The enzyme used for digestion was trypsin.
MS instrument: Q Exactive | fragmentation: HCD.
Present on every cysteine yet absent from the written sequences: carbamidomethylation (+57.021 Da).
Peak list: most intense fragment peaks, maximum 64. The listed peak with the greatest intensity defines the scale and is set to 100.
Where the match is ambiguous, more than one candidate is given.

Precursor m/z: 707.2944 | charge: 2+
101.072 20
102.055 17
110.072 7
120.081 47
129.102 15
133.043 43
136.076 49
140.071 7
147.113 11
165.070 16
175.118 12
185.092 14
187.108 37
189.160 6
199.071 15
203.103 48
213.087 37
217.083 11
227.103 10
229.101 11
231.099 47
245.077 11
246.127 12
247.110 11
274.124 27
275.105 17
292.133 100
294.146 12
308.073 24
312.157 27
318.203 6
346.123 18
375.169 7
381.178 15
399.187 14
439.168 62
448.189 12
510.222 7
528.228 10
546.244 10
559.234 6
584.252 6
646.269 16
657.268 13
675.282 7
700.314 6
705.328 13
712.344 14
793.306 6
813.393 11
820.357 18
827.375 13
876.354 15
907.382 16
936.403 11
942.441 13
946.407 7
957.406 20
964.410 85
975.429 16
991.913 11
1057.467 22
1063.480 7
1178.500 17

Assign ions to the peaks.
a1 at 102.055 | Imm-C(cam) at 133.043 | a2 at 203.103 | b2-H2O at 213.087 | b2 at 231.099 | y2-H2O at 274.124 | y2 at 292.133 | b3-H2O at 312.157 | int SEE at 346.123 | y3-CH4SO at 375.169 | b4-H2O at 399.187 | y3 at 439.168 | int SNVM(ox) at 448.189 | b5-H2O at 528.228 | b5 at 546.244 | b6-H2O at 657.268 | b6 at 675.282 | b8 at 876.354 | b9-H2O at 957.406 | b9 at 975.429

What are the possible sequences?
#1 ETVSEESNVM(ox)CL 0.99

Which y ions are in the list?
y2 and y3.

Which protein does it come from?
Elongation factor 2 (EEF2, Q90705, Gallus gallus), residues 581 to 592.

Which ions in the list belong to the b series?
b2, b5, b6, b8 and b9.

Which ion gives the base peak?
You are looking at y2 at m/z 292.133, which corresponds to the last 2 residues (CL), charge 1+.